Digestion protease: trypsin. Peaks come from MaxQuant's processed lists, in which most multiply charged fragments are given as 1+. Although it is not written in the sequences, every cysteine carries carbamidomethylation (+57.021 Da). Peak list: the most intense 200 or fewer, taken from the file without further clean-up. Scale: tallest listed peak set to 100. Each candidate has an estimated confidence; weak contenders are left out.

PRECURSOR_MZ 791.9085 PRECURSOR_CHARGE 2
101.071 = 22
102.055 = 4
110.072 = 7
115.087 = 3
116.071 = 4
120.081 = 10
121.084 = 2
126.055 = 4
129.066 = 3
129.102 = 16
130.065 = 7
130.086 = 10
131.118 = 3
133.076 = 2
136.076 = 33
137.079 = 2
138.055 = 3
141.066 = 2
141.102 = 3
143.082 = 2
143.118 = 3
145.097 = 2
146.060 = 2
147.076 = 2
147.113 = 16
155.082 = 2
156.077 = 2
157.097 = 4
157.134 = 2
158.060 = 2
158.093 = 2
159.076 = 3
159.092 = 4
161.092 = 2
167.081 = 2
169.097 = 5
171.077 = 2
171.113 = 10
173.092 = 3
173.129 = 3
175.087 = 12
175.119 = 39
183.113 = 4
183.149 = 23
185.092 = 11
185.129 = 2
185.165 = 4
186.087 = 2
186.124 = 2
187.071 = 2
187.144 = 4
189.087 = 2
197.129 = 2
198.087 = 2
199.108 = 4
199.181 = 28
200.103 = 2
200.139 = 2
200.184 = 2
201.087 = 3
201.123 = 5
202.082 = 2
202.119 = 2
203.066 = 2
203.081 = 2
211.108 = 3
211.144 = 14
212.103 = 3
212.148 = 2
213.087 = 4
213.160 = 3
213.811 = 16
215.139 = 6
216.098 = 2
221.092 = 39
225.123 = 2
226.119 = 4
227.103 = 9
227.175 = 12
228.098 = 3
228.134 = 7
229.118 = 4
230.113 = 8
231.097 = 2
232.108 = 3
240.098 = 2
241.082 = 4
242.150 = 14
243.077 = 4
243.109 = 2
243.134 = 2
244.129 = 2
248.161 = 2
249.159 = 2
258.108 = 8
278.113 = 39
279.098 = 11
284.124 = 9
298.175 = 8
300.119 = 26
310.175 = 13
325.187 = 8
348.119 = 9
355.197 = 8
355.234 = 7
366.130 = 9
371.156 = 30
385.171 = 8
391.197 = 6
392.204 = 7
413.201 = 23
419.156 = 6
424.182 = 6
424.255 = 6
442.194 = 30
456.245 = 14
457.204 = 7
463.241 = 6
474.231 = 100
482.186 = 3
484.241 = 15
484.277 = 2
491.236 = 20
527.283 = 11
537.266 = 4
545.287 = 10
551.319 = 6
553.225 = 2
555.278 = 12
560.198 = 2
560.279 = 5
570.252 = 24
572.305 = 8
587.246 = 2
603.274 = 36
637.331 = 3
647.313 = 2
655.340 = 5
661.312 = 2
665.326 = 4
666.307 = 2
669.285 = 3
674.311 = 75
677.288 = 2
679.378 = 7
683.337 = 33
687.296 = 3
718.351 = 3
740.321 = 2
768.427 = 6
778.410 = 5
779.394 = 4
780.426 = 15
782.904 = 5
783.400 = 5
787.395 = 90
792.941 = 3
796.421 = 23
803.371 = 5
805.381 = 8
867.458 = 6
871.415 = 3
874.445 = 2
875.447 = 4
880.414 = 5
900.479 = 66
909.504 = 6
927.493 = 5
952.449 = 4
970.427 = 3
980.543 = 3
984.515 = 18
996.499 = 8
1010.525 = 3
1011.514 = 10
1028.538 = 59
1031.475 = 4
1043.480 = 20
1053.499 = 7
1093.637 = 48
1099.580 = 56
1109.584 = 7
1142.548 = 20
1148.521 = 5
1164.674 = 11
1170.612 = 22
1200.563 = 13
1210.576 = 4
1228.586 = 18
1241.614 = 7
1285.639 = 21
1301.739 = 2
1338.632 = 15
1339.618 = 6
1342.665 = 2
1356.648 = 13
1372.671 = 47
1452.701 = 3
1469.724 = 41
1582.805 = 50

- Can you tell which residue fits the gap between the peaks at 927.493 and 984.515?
  The interval measures 57.022 and matches glycine (G), residue mass 57.021.

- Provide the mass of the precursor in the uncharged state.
  1581.802 Da [(m/z − 1.00728) × 2].

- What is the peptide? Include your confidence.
  LLQEN(deam)GFTQQLYK - 98%

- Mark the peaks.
  immonium Q (101.071), immonium E (102.055), immonium F (120.081), immonium F+i (121.084), y1-H2O (129.102), y1-NH3 (130.086), immonium Y (136.076), immonium Y+i (137.079), y1 (147.113), a2 (199.181), a2+i (200.184), b2 (227.175), y2 (310.175), b3 (355.234), b4 (484.277), y4 (551.319), y5 (679.378), y6 (780.426), parent-H2O(2+) (782.904), parent-H2O(2+)+i (783.400), y7 (927.493), y8 (984.515), b10-H2O (1142.548), y10-H2O (1210.576), y10 (1228.586), y11-H2O (1338.632), y11-NH3 (1339.618), y11 (1356.648), y12-NH3 (1452.701), y12 (1469.724), parent (1582.805)

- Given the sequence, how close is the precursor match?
  The calculated m/z is 791.9092, so the error is -0.9 ppm.

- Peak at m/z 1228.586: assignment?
  That's y10 at m/z 1228.586, in other words the last 10 residues (ENGFTQQLYK), charge 1+.

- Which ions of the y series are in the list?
  y1, y2, y4, y5, y6, y7, y8, y10, y11 and y12.

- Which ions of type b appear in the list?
  b2, b3 and b4.